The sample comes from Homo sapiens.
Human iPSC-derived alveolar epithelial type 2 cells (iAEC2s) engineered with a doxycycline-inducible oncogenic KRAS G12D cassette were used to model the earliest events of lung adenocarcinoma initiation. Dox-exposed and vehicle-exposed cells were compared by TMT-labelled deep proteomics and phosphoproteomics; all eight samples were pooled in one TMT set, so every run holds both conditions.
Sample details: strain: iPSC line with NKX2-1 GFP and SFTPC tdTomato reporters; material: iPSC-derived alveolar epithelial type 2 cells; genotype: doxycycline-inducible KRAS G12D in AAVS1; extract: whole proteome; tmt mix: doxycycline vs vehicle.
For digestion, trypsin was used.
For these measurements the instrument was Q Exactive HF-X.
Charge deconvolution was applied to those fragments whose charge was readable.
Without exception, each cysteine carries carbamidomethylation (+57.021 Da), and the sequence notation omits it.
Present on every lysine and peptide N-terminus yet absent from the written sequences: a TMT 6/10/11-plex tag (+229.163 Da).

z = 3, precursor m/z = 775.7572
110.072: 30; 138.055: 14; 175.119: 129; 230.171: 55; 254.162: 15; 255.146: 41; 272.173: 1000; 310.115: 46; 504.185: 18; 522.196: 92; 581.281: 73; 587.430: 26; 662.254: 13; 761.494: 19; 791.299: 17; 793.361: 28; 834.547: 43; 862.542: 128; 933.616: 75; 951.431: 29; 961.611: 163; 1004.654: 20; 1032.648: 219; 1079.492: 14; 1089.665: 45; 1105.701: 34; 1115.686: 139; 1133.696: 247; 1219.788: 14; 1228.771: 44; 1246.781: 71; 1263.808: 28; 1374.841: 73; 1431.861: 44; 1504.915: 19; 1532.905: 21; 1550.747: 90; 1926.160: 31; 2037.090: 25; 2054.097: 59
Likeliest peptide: KSSTVATLQGTPDHGDPR
Match probability: 0.99
Monoisotopic mass: 2324.2490 Da
Error: +0.3 ppm
Matched intensity: 91%
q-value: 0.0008
Precursor neutral mass: 2324.250 Da
Fragment annotation: 175.119 (y1); 272.173 (y2); 581.281 (y5); 793.361 (y7); 951.431 (y9); 1079.492 (y10); 587.430 (b1); 761.494 (b3); 862.542 (b4); 961.611 (b5); 1032.648 (b6); 1133.696 (b7); 1246.781 (b8); 1374.841 (b9); 1431.861 (b10); 1532.905 (b11); 2054.097 (b16); 254.162 (y2-H2O); 255.146 (y2-NH3); 1115.686 (b7-H2O); 1228.771 (b8-H2O); 834.547 (a4); 933.616 (a5); 1004.654 (a6); 1105.701 (a7); 1504.915 (a11); 310.115 (int(DHG)); 522.196 (int(PDHGD)); 110.072 (imm H); 230.171 (tag ion)